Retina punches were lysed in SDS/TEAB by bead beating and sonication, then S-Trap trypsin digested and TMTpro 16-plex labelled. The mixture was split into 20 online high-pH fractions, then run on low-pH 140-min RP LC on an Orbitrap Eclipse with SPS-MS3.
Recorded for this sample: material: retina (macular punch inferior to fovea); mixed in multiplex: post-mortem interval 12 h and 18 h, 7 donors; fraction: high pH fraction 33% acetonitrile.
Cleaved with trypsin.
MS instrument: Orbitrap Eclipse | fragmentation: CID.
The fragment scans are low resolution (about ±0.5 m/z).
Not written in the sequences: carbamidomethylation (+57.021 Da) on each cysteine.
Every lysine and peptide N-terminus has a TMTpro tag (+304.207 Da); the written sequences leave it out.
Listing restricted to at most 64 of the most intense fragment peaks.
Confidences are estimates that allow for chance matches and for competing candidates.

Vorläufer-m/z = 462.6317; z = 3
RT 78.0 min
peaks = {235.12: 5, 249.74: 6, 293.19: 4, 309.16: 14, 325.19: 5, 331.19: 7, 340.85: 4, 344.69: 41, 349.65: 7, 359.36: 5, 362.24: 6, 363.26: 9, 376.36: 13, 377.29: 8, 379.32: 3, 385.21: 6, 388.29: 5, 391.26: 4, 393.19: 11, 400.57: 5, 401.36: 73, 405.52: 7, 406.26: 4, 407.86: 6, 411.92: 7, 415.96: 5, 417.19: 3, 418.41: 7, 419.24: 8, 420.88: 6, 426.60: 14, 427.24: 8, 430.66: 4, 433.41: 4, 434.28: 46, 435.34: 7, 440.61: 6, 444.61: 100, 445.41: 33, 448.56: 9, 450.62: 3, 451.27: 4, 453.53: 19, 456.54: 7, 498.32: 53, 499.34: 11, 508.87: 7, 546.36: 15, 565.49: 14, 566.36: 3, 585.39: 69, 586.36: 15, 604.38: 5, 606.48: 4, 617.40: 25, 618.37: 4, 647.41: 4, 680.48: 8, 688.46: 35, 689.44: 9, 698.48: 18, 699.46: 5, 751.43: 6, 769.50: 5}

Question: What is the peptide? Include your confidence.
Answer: {"AGLAALSPLLR": 0.99}

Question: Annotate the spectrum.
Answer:
293.19,y5 2+
344.69,b5 2+
376.36,b1 or y7-H2O 2+
401.36,y3 or b6 2+
420.88,y8 2+
444.61,b7 2+
498.32,y4
499.34,y4 isotope
546.36,b3
585.39,y5
586.36,y5 isotope
617.40,b4
618.37,b4 isotope
688.46,b5
689.44,b5 isotope
698.48,y6
699.46,y6 isotope
769.50,y7

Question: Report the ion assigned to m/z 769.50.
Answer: The ion y7 accounts for m/z 769.50: the last 7 residues (ALSPLLR), charge 1+.

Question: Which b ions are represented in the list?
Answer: b3, b4, b5 and b7.